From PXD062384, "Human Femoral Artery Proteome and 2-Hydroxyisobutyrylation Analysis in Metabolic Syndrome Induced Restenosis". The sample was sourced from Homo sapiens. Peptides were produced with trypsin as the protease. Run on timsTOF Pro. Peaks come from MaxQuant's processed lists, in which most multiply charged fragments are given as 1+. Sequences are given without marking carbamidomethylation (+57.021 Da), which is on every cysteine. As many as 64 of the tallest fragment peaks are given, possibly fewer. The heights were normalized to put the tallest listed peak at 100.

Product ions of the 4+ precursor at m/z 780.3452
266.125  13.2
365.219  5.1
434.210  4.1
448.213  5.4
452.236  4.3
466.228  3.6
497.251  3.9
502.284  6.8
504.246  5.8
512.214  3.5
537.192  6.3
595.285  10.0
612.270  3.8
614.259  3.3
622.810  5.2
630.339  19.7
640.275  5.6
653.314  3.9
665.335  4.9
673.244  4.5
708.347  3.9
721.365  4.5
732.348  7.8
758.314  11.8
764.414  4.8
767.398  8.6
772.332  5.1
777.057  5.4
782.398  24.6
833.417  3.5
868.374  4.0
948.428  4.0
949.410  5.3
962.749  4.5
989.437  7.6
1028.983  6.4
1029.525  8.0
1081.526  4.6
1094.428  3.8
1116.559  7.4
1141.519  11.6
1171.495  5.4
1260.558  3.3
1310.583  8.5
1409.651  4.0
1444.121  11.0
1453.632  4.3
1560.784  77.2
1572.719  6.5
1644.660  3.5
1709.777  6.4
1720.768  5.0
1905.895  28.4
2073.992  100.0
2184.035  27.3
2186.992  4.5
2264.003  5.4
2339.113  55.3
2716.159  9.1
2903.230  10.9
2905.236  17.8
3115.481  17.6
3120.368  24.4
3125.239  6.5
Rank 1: no confident match
Measured neutral mass: 3117.352 Da